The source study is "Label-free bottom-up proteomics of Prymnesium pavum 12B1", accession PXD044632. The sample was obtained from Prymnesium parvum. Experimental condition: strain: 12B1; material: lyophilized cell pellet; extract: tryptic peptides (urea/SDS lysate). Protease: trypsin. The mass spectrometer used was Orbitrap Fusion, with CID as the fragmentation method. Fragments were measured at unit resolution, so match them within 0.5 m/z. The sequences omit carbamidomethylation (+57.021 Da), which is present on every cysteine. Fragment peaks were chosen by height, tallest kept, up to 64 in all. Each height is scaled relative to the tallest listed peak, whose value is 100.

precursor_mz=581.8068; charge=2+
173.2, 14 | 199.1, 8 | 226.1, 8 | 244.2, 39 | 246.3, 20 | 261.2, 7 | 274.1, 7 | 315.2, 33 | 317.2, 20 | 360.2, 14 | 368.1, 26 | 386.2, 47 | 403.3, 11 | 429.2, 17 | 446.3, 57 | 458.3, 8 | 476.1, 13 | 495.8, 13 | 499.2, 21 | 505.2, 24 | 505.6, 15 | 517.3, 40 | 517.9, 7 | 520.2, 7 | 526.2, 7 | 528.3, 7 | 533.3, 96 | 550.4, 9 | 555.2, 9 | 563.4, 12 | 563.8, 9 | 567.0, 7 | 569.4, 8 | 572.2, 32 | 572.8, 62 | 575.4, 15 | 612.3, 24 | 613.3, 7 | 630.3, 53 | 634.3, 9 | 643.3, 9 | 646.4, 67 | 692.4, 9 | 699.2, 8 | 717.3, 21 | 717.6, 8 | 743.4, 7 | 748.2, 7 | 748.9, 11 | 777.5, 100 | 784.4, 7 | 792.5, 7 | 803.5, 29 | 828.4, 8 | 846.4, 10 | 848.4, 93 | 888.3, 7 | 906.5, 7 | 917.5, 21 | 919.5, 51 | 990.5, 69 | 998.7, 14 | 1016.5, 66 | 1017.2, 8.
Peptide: TAAAAMLSEAVK (99%)
Mods: none
Elemental formula: C49H87N13O17S
Precursor mass error: -6.3 ppm
Protein match: Uncharacterized protein (AB1Y20_003908, A0AB34J558)
Protein positions: 433-444
Order not shown by the fragments: T1-A2
Assignments: 173.2 = b2, 226.1 = b3-H2O, 244.2 = b3, 246.3 = y2, 315.2 = b4, 317.2 = y3, 386.2 = b5, 429.2 = y4-NH3, 446.3 = y4, 495.8 = y10++, 499.2 = b6-H2O, 517.3 = b6, 533.3 = y5, 572.8 = parent-H2O++, 612.3 = b7-H2O, 613.3 = b7-H2O isotope, 630.3 = b7, 646.4 = y6, 699.2 = b8-H2O, 717.3 = b8, 777.5 = y7, 828.4 = b9-H2O, 846.4 = b9, 848.4 = y8, 917.5 = b10, 919.5 = y9, 990.5 = y10, 1016.5 = b11